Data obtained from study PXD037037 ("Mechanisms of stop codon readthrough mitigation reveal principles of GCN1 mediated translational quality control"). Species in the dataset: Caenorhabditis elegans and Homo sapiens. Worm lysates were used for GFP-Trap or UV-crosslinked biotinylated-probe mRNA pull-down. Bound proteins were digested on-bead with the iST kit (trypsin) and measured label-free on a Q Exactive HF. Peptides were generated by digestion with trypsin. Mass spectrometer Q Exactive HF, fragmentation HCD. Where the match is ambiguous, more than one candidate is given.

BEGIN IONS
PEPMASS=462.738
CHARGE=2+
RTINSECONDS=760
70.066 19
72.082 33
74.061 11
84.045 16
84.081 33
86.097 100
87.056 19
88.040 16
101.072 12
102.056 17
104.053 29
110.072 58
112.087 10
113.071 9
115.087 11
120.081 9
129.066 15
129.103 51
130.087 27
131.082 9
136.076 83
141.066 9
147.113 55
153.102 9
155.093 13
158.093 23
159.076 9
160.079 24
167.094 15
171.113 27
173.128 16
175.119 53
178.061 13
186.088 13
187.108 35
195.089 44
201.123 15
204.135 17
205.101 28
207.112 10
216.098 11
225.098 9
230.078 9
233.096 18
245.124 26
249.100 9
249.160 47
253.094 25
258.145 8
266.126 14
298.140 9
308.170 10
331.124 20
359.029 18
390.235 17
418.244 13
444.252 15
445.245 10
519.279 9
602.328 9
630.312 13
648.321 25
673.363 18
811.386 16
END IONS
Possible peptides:
* LYEEK[+58.0055]GK [favoured]
Observed mass: 923.461 Da
Assigned peaks:
mz,ion
84.045,imm(E-H2O)
84.081,imm(K-NH3)
86.097,imm(L/I)
102.056,imm(E)
129.103,y1-H2O
130.087,y1-NH3
136.076,imm(Y)
147.113,y1
187.108,y2-NH3
204.135,y2
249.160,a2
390.235,y3
519.279,y4
630.312,y5-H2O
648.321,y5
811.386,y6